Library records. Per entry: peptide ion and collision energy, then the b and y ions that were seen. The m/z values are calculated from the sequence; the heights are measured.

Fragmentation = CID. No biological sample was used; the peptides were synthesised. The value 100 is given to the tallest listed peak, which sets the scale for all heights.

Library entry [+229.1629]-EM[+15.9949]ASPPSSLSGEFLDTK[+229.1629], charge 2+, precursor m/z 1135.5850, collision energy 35
477.323:64% = y2
577.285:7% = b3
592.350:14% = y3
664.317:36% = b4
705.434:7% = y4
803.930:36% = y13^2+
852.503:21% = y5
1038.567:14% = y7
1125.599:7% = y8
1238.683:14% = y9
1325.715:14% = y10
1418.667:7% = b12
1509.800:14% = y12
1606.853:100% = y13
1693.885:14% = y14
1793.847:29% = b15

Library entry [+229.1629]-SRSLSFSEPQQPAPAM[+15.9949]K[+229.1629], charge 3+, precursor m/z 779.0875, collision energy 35
346.204:17% = y4^2+
376.276:7% = y1
430.249:13% = y6^2+
497.780:2% = b7^2+
523.311:4% = y2
562.301:37% = b8^2+
594.348:4% = y3
606.834:17% = y9^2+
610.827:4% = b9^2+
674.857:22% = b10^2+
691.401:43% = y4
738.886:100% = b11^2+
762.438:7% = y5
787.412:7% = b12^2+
822.931:46% = b13^2+
859.491:63% = y6
907.520:4% = b6
980.493:2% = b16^2+
987.549:2% = y7
994.552:2% = b7
1123.594:28% = b8
1212.661:7% = y9
1348.706:7% = b10
1476.764:13% = b11
1644.854:4% = b13

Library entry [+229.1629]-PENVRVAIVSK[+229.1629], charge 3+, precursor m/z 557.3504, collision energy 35
376.276:34% = y1
413.243:55% = b5^2+
456.266:36% = b2
462.777:12% = b6^2+
463.308:100% = y2
498.295:34% = b7^2+
501.337:6% = y7^2+
550.871:23% = y8^2+
562.376:41% = y3
570.308:28% = b3
604.372:22% = b9^2+
607.893:73% = y9^2+
647.888:14% = b10^2+
669.377:22% = b4
672.414:11% = y10^2+
675.460:39% = y4
746.497:36% = y5
825.478:2% = b5
845.566:34% = y6
995.584:3% = b7
1108.668:3% = b8
1207.736:3% = b9

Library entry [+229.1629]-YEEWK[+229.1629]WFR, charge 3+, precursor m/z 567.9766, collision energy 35
175.119:9% = y1
322.187:3% = y2
393.234:6% = b1
433.266:6% = y4^2+
508.267:8% = y3
522.276:22% = b2
526.306:98% = y5^2+
590.827:38% = y6^2+
597.832:76% = b5^2+
651.319:41% = b3
655.348:17% = y7^2+
690.871:86% = b6^2+
764.405:100% = b7^2+
837.398:4% = b4
865.525:2% = y4

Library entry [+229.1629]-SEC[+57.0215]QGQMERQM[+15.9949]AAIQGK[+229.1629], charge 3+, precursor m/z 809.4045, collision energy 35
561.356:100% = y3
624.358:50% = y9^2+
668.303:50% = b9^2+
745.477:50% = y5
791.356:100% = b5
1179.497:50% = b8

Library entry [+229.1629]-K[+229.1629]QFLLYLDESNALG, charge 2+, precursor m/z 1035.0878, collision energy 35
587.428:2% = b1
682.939:8% = b7^2+
715.487:2% = b2
740.452:49% = b8^2+
804.974:11% = b9^2+
848.490:7% = b10^2+
862.555:3% = b3
905.511:28% = b11^2+
941.030:100% = b12^2+
975.639:12% = b4
997.572:35% = b13^2+
1088.723:11% = b5
1251.786:8% = b6
1364.871:6% = b7
1479.898:4% = b8
1608.940:2% = b9

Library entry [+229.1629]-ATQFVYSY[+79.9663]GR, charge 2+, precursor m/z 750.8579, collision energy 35
232.140:3% = y2
301.207:31% = b1
402.255:20% = b2
475.170:10% = y3
486.205:7% = y7^2+
530.314:52% = b3
562.202:37% = y4
600.758:1% = y9^2+
677.382:82% = b4
725.265:85% = y5
776.450:100% = b5
824.334:48% = y6
939.514:63% = b6
971.402:61% = y7
1026.546:21% = b7
1200.509:49% = y9
1269.575:4% = b8
1326.597:26% = b9

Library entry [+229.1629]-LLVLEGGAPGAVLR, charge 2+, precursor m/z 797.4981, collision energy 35
288.203:1% = y2
342.214:5% = y7^2+
343.254:47% = b1
370.724:3% = y8^2+
387.271:2% = y3
456.338:82% = b2
458.309:2% = y4
515.330:3% = y5
555.407:100% = b3
612.383:51% = y6
668.491:69% = b4
683.420:9% = y7
740.441:22% = y8
854.555:13% = b6
911.576:19% = b7
926.505:59% = y10
982.613:65% = b8
1039.589:98% = y11
1136.688:3% = b10
1138.658:59% = y12
1207.725:7% = b11
1251.742:58% = y13
1306.793:7% = b12
1419.877:9% = b13

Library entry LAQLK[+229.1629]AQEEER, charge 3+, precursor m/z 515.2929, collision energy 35
175.119:16% = y1
185.128:10% = b2
304.162:20% = y2
313.187:28% = b3
345.656:6% = y5^2+
381.175:10% = y6^2+
392.268:94% = b5^2+
426.271:16% = b4
427.787:51% = b6^2+
433.204:24% = y3
491.816:60% = b7^2+
556.337:22% = b8^2+
559.804:88% = y7^2+
562.247:76% = y4
616.346:95% = y8^2+
620.859:24% = b9^2+
680.375:89% = y9^2+
685.380:23% = b10^2+
690.305:48% = y5
715.894:33% = y10^2+
761.342:100% = y6
783.529:4% = b5
854.566:4% = b6

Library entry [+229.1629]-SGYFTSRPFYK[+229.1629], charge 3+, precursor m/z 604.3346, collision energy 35
317.202:3% = b1
376.276:21% = y1
392.234:9% = y4^2+
513.800:6% = y6^2+
514.772:67% = b7^2+
537.287:15% = b3
539.339:33% = y2
563.298:6% = b8^2+
564.324:6% = y7^2+
636.832:3% = b9^2+
637.858:9% = y8^2+
684.355:18% = b4
686.407:9% = y3
718.364:12% = b10^2+
719.390:6% = y9^2+
747.901:24% = y10^2+
783.460:100% = y4
785.403:21% = b5
872.435:9% = b6

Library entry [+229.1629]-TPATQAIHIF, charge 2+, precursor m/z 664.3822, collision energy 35
331.218:2% = b1
364.708:2% = y6^2+
416.229:7% = y3
499.308:2% = b3
525.301:100% = b8^2+
529.313:1% = y4
581.843:35% = b9^2+
600.350:2% = y5
728.409:3% = y6
799.451:12% = b6
912.535:39% = b7
997.547:3% = y9
1049.594:2% = b8

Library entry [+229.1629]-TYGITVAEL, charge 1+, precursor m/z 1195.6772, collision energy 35
494.281:9% = b2
551.303:20% = b3
664.387:36% = b4
765.434:48% = b5
864.503:59% = b6
865.467:3% = y8
935.540:70% = b7
1064.583:100% = b8

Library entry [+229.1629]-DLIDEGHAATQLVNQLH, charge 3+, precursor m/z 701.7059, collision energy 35
269.161:5% = y2
345.197:7% = b1
397.219:4% = y3
458.281:3% = b2
476.764:4% = y8^2+
505.261:39% = b7^2+
511.262:19% = y4
512.283:5% = y9^2+
540.780:70% = b8^2+
571.365:10% = b3
576.298:49% = b9^2+
610.331:18% = y5
616.331:18% = y11^2+
626.822:18% = b10^2+
644.841:32% = y12^2+
686.392:67% = b4
690.852:49% = b11^2+
709.363:3% = y13^2+
723.415:15% = y6
747.393:75% = b12^2+
766.876:4% = y14^2+
796.928:59% = b13^2+
815.435:28% = b5
823.418:2% = y15^2+
851.473:7% = y7
853.949:29% = b14^2+
872.456:28% = b6
879.960:5% = y16^2+
917.978:82% = b15^2+
952.521:35% = y8
974.521:100% = b16^2+
1009.515:5% = b7
1023.558:33% = y9
1080.552:2% = b8
1094.595:15% = y10
1151.589:4% = b9
1252.637:1% = b10
1380.696:1% = b11
1592.848:1% = b13